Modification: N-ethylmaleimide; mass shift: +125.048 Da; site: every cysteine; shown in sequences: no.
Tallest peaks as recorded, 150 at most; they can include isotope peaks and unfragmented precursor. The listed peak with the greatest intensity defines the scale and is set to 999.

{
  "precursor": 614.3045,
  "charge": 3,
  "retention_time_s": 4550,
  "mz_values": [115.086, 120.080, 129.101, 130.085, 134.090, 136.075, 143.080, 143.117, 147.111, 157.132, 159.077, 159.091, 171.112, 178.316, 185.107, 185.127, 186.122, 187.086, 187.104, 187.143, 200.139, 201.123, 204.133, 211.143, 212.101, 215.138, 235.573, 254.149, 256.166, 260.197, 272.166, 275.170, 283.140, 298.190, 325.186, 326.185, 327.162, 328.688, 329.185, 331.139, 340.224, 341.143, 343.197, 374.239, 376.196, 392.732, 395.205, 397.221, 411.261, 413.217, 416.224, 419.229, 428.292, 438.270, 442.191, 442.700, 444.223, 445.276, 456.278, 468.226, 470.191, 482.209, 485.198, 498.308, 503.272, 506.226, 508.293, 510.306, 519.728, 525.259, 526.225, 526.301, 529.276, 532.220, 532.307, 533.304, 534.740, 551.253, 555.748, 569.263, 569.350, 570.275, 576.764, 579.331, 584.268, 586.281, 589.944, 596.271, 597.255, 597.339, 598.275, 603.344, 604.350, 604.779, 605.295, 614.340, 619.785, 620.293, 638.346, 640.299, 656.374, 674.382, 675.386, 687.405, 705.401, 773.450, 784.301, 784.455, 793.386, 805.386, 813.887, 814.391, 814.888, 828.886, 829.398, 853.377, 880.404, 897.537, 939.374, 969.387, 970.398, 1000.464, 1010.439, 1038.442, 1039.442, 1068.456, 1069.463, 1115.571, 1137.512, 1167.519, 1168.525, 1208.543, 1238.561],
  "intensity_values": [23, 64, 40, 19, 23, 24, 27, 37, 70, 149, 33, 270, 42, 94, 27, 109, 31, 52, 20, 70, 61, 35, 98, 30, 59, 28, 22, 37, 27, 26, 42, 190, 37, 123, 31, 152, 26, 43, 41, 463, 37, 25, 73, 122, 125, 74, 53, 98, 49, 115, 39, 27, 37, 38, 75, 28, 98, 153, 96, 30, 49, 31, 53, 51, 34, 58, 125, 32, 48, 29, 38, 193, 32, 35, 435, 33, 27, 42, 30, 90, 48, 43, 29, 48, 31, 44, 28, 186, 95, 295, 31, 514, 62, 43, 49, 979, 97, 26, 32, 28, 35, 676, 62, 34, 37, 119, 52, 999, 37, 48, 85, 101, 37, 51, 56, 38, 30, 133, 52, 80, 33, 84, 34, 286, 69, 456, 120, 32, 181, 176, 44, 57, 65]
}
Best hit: ALAYLASPEVVAASAVAGK + an iron(III) ion in place of three protons (+52.911 Da) (site open)
P(correct): 90%
Not ruled out: nothing close
What each peak is: 129.101 y1-18, 130.085 y1-17, 136.075 immonium Y, 147.111 y1, 157.132 a2, 185.127 b2, 186.122 y2-18, 187.104 y2-17, 204.133 y2, 256.166 b3, 275.170 y3, 328.688 y8-18^2+, 329.185 y8-17^2+, 374.239 y4, 419.229 b4, 445.276 y5, 532.307 b5, 603.344 b6, 604.350 b6 isotope, 619.785 y13^2+, 656.374 y8-18, 674.382 y8, 675.386 y8 isotope, 773.450 y9, 828.886 y17^2+, 969.387 b9, 970.398 b9 isotope, 1068.456 b10, 1069.463 b10 isotope, 1167.519 b11, 1168.525 b11 isotope, 1238.561 b12

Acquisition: The study's record names Yarrowia lipolytica and Rhodotorula toruloides. Proteolysis: trypsin. The peptide ions were fragmented by HCD.